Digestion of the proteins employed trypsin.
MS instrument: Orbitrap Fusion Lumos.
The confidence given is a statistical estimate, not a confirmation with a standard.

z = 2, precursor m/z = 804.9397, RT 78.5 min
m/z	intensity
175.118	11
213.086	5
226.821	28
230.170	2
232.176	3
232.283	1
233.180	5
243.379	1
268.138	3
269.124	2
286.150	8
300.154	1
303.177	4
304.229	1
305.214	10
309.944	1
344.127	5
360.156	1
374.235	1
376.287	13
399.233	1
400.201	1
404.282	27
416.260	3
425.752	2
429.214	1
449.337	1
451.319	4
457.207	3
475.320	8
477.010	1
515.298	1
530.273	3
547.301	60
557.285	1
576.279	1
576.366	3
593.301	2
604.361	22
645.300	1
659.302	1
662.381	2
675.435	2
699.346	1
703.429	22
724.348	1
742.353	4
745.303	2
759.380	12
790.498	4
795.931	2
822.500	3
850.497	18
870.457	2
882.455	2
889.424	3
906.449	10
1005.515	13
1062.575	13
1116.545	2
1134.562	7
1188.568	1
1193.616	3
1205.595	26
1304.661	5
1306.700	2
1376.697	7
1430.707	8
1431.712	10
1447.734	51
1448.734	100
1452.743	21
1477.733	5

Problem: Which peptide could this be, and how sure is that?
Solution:
1. [TMTpro]-VAEVFPDMIQR 99%

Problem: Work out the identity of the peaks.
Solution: y1 at 175.12 | int(PD) at 213.09 | y2-NH3 at 286.15 | int(AEV) at 300.15 | y2 at 303.18 | intact tag at 305.21 | int(PDM) at 344.13 | int(FPD) at 360.16 | a1 at 376.29 | y3-NH3 at 399.23 | b1 at 404.28 | y3 at 416.26 | int(PDMI) at 457.21 | b2 at 475.32 | y4-NH3 at 530.27 | y4 at 547.30 | a3 at 576.37 | b3 at 604.36 | y5-NH3 at 645.30 | a4 at 675.44 | b4 at 703.43 | y6-NH3 at 742.35 | y6 at 759.38 | precursor-H2O++ at 795.93 | a5 at 822.50 | b5 at 850.50 | y7-NH3 at 889.42 | y7 at 906.45 | y8 at 1005.52 | b7 at 1062.58 | y9-H2O at 1116.55 | y9 at 1134.56 | y10-NH3 at 1188.57 | b8 at 1193.62 | y10 at 1205.60 | b9 at 1306.70